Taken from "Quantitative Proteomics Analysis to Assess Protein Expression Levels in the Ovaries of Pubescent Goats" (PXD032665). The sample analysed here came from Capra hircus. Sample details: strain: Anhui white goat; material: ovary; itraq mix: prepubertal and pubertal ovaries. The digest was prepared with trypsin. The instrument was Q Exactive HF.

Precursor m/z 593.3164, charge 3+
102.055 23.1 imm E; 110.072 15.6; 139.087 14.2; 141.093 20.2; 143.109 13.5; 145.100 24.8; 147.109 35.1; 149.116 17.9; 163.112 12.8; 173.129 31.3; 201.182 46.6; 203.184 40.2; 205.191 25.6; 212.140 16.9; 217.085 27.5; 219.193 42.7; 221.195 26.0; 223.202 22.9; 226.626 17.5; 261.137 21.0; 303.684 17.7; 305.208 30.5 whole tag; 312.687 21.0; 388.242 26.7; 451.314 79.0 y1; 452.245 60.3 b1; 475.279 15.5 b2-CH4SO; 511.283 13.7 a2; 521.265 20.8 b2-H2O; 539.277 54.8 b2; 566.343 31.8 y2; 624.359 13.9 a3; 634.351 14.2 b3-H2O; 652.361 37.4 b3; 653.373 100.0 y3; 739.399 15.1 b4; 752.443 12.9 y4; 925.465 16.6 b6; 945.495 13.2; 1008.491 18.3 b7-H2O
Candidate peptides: {"[+304.2054]-M[+15.9949]SISEGTVSDK[+304.2054]": "almost certain, 99%"}
Mods: an iTRAQ 8-plex tag on the N-terminus, oxidation on M1 and an iTRAQ 8-plex tag on K11; Calculated mass: 1776.9389 Da; Intensity explained: 50%; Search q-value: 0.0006; Source protein: Microtubule associated protein 1B (MAP1B, A0A452EI94); Location: 1519-1529; Protein's organism: Capra hircus